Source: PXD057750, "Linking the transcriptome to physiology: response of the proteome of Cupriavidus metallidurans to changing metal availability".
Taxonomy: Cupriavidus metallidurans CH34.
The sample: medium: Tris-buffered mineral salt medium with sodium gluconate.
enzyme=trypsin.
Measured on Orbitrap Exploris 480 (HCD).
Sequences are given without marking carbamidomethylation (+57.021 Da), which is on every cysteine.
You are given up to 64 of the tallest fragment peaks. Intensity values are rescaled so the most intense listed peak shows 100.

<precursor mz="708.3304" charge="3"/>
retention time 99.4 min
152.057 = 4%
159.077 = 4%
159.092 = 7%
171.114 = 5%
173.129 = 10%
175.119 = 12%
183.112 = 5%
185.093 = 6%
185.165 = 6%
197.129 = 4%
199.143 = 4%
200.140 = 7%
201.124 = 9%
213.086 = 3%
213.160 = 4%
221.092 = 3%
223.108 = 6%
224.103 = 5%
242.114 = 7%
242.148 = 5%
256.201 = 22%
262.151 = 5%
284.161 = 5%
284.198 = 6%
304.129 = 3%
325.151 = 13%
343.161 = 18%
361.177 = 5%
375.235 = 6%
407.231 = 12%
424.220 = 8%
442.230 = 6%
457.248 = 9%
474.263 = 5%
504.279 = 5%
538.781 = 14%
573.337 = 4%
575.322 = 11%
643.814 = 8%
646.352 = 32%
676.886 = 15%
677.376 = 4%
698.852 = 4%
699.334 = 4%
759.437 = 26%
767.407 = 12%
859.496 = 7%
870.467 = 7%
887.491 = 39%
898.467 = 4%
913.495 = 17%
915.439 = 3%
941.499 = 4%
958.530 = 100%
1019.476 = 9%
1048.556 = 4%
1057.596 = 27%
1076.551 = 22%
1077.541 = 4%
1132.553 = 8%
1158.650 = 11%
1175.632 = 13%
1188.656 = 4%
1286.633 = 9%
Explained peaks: [(767.407, "y7"), (175.119, "y1"), (1286.633, "y12"), (457.248, "y4-NH3"), (1132.553, "y10"), (643.814, "y12(2+)"), (159.092, "imm W"), (361.177, "y3"), (474.263, "y4"), (898.467, "y8"), (699.334, "y13-NH3(2+)"), (698.852, "y13-H2O(2+)"), (573.337, "y5"), (304.129, "b3-H2O")]
Peptide candidates:
1) SSFSNWQPGYAMGHVLADR: 0.90
Modifications: none | Precursor mass error: +0.1 ppm | Matched intensity: 14% | Bonds covered: 8 of 18 | Stretches of unproven order: S1-Q7, P8-G9, Y10-A11, G13-H14, A17-D18